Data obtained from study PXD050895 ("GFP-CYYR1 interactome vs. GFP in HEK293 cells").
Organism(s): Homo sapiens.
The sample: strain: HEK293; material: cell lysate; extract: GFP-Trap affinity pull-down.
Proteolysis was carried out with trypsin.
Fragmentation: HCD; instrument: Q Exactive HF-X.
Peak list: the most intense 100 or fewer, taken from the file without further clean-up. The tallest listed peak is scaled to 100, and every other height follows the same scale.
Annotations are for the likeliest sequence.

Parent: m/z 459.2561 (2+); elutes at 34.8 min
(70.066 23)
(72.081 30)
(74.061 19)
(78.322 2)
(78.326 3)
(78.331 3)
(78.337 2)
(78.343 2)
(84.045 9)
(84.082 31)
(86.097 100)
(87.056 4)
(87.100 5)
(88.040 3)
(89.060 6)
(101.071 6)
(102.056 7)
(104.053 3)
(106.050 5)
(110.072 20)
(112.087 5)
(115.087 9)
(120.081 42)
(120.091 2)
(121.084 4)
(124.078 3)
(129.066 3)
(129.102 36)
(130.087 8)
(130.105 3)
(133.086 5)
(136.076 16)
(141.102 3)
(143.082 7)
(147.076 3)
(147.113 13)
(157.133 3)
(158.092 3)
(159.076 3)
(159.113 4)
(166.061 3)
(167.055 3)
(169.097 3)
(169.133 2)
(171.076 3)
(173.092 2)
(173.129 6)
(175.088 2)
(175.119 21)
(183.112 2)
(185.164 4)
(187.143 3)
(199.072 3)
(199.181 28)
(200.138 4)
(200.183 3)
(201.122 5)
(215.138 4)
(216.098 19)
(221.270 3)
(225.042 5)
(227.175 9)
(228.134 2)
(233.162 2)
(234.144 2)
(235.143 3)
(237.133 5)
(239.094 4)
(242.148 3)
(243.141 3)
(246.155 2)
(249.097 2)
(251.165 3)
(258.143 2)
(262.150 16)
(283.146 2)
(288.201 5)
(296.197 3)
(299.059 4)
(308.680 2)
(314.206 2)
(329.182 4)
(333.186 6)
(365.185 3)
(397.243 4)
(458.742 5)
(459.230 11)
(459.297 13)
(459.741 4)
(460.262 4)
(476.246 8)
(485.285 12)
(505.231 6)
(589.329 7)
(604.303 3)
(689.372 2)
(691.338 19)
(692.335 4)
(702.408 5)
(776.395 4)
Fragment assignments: 72.081 Imm-V, 74.061 a1, 86.097 Imm-L/I, 87.056 Imm-N, 87.100 Imm-L/I isotope, 88.040 Imm-D, 112.087 Imm-R-NH3, 158.092 y1-NH3, 175.119 y1, 199.072 b2-NH3, 216.098 b2, 262.150 y2, 329.182 b3, 476.246 y4, 589.329 y5, 702.408 y6
ID: TNLIVDSR - confident, 99%
PTMs: none; Calculated mass: 916.4978 Da; Error: -0.2 ppm; Bond coverage: 5 of 7; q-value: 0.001; Protein: TRAF-interacting protein with FHA domain-containing protein A (TIFA, Q96CG3); Residues: 94-101